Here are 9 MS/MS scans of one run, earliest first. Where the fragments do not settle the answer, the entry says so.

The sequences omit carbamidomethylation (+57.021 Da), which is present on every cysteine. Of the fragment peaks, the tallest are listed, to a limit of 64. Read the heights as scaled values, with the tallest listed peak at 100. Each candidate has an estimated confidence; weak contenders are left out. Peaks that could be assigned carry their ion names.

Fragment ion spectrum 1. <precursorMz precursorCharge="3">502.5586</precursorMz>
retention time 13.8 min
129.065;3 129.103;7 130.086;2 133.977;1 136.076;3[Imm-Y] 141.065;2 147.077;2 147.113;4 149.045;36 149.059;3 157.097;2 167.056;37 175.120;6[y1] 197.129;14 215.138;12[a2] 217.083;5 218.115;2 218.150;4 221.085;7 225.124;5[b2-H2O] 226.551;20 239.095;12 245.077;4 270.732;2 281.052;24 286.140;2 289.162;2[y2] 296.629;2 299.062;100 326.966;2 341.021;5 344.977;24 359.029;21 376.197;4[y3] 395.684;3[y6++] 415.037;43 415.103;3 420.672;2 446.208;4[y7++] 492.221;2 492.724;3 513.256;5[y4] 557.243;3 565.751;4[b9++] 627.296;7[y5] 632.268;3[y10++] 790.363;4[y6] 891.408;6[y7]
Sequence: ELDEQTYNHSNR (confidence 90%)
Molecular formula: C61H92N20O25
Monoisotopic mass: 1504.6542 Da
Error: -0.2 ppm
Bonds covered: 8 of 11
Order not fixed by the main ion series: E1-L2, D3-Q5

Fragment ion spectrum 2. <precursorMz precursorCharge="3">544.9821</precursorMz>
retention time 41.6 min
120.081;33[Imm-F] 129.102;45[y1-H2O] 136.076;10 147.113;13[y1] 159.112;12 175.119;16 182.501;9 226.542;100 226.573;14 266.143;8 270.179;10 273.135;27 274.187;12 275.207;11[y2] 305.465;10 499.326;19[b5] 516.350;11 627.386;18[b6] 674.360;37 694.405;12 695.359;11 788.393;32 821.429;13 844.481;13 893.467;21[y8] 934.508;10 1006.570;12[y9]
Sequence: KAISVQLAEFDGVKK (confidence 90%)
Molecular formula: C74H125N19O22
Monoisotopic mass: 1631.9247 Da
Error: -0.1 ppm
Bonds covered: 5 of 14
Order not fixed by the main ion series: K1-V5, A8-V13

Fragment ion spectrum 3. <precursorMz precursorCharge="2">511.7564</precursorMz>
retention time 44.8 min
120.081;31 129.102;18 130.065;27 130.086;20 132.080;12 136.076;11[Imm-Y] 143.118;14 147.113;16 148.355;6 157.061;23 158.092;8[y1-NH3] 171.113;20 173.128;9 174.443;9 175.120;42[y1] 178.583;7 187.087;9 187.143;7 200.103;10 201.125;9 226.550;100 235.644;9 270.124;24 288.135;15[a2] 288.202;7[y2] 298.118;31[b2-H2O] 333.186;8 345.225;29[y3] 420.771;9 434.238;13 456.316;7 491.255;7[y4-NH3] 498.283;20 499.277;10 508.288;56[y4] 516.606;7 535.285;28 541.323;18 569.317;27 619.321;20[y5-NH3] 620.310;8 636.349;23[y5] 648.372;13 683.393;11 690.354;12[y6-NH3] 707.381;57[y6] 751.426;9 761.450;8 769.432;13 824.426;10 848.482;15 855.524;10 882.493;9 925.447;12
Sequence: EWAQYGIR (confidence 99%)
Molecular formula: C47H67N13O13
Monoisotopic mass: 1021.4981 Da
Error: +0.1 ppm
Bonds covered: 6 of 7
Order not fixed by the main ion series: E1-W2
Probably mixed in: RVNQAISLLTTGTR [z=3] - y3 333.186, y4 434.238, y5 535.285, b5 569.317, y6 648.372, y7 761.450, b7 769.432, y8 848.482

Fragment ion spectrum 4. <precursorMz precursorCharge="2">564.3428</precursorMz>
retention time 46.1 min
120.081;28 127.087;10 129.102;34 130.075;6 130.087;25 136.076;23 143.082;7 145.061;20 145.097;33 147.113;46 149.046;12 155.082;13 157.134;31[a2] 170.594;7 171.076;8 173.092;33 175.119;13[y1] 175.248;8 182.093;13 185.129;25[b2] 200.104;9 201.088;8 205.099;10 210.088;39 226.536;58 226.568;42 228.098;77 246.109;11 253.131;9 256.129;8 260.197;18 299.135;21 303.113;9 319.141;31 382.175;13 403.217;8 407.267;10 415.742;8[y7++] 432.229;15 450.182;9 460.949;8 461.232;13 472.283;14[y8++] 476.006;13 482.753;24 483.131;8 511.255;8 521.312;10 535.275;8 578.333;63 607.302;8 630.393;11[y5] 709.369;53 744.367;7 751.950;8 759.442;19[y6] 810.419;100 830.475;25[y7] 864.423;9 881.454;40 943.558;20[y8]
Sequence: AILAELDKVR (confidence 90%)
Molecular formula: C50H90N14O15
Monoisotopic mass: 1126.6710 Da
Error: +0.0 ppm
Bonds covered: 5 of 9
Order not fixed by the main ion series: A1-I2, L6-V9
Probably mixed in: GSTATMGNFLK [z=2] - b2 145.061, y1 147.113, b3 246.109, y2 260.197, y3 407.267, y4 521.312, y5 578.333, y6 709.369, y7 810.419, y8 881.454

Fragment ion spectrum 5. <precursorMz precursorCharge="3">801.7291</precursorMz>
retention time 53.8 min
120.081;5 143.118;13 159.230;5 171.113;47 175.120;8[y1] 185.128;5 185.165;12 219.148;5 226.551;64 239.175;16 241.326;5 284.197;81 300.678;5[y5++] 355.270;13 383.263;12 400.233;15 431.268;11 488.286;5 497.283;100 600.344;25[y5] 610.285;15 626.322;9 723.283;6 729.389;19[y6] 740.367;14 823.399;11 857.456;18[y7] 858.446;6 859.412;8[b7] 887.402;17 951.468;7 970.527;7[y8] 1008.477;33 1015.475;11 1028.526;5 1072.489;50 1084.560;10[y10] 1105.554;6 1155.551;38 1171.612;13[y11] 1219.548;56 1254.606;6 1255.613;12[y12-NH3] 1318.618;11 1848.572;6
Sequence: KEACWAISNATSGGLQEPSQIR (confidence 90%)
Molecular formula: C101H163N31O35S
Monoisotopic mass: 2402.1649 Da
Error: +0.3 ppm
Bonds covered: 8 of 21
Order not fixed by the main ion series: K1-I7, S8-T11, P18-I21

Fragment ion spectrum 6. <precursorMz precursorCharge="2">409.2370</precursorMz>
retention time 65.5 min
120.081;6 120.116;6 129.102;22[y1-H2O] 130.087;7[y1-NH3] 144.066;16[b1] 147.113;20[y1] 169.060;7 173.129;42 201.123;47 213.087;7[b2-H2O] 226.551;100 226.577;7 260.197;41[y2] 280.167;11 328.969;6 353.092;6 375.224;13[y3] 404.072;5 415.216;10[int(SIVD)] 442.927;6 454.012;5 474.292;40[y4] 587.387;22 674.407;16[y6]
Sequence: [Acetyl]-TSIVDLK (confidence 99%)
Molecular formula: C36H64N8O13
Monoisotopic mass: 816.4593 Da
Error: +0.2 ppm
Bonds covered: 5 of 6
Order not fixed by the main ion series: S2-I3

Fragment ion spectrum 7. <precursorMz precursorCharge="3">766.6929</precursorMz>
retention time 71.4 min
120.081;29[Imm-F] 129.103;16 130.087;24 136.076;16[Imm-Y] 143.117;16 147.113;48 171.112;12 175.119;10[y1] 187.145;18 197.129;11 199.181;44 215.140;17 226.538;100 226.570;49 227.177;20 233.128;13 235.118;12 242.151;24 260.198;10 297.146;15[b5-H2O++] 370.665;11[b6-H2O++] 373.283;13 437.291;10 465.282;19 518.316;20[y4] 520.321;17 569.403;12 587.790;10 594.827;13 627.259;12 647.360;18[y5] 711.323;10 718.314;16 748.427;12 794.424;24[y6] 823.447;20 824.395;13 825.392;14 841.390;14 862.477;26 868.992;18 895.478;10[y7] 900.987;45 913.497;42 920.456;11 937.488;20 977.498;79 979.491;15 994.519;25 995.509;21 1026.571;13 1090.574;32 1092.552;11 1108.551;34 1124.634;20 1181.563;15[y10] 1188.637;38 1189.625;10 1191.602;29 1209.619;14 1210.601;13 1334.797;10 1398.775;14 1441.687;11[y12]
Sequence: QFTPHM[Oxidation]VPYGDNTFELVMR (confidence 90%)
Molecular formula: C103H152N26O30S2
Monoisotopic mass: 2297.0609 Da
Error: -1.8 ppm
Bonds covered: 7 of 18
Order not fixed by the main ion series: Q1-V7, P8-Y9, G10-N12, L16-M18
Probably mixed in: IITHPNFNGNTLDNDIM[Oxidation]LIK [z=3] - y1 147.113, b2 227.177, y2 260.198, y3 373.283, b4 465.282, y4 520.321, y6 748.427, b7 823.447, y7 862.477, y8 977.498, b9 994.519

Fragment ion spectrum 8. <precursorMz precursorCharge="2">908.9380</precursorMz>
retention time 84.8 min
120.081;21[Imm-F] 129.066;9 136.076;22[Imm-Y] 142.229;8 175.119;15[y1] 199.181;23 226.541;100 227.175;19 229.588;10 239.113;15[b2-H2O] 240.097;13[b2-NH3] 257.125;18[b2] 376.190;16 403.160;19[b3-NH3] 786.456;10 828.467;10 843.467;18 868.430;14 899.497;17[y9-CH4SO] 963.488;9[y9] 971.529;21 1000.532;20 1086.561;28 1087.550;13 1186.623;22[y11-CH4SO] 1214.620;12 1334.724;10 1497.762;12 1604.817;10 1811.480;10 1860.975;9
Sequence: QQYFWTAASLADIM[Oxidation]R (confidence 60%); alternatively something unlisted (confidence 40%)
Probably mixed in: LIFDLQDQGGEQLALR [z=2] - b2 227.175, y8 843.467, y9 971.529, y10 1086.561, y11 1214.620

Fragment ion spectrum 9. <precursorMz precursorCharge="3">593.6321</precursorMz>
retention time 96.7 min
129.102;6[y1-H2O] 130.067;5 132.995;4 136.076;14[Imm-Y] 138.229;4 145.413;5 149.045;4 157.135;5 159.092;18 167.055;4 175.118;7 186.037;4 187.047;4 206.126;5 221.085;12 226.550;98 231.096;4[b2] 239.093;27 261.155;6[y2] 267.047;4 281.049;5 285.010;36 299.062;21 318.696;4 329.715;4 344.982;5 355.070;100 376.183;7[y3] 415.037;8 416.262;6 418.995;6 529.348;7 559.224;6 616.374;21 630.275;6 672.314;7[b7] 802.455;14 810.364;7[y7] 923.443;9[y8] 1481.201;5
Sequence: TEADAALALLGDYVDNK (confidence 90%)
Molecular formula: C77H123N19O29
Monoisotopic mass: 1777.8734 Da
Error: +0.6 ppm
Bonds covered: 6 of 16
Order not fixed by the main ion series: T1-E2, A3-L7, A8-L9, G11-V14, N16-K17

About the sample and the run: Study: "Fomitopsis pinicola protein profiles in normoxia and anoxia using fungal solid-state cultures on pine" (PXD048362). Sample species: Fomitopsis pinicola. Digestion enzyme: trypsin. Data were collected on Orbitrap Exploris 480.